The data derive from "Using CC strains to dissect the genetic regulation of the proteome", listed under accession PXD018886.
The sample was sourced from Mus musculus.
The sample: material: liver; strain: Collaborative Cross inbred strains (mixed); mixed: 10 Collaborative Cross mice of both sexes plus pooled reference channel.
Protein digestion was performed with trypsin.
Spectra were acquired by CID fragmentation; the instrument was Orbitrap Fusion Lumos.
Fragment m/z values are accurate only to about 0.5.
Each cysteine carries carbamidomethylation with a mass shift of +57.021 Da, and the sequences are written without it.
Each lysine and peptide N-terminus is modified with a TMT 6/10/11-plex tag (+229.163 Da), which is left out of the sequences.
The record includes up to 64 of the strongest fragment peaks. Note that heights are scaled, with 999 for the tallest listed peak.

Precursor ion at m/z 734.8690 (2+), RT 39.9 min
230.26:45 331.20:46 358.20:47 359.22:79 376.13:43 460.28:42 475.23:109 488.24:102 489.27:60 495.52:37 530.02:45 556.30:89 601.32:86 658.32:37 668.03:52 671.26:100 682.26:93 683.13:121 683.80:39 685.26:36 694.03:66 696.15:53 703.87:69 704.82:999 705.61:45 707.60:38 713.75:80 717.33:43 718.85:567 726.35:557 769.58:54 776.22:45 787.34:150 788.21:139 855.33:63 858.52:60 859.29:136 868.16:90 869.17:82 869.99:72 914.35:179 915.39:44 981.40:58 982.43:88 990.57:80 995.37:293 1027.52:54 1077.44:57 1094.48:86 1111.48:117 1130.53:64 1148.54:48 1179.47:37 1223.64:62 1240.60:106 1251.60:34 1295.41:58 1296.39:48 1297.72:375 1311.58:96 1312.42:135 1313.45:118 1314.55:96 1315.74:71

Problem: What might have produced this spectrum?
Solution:
1. EELGEAMSAFR: very strong, 99%

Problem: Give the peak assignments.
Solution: 331.20 -> a1; 359.22 -> b1; 376.13 -> y3-NH3; 460.28 -> a2; 488.24 -> b2; 601.32 -> b3; 658.32 -> b4; 682.26 -> y6; 787.34 -> b5; 858.52 -> b6; 981.40 -> y9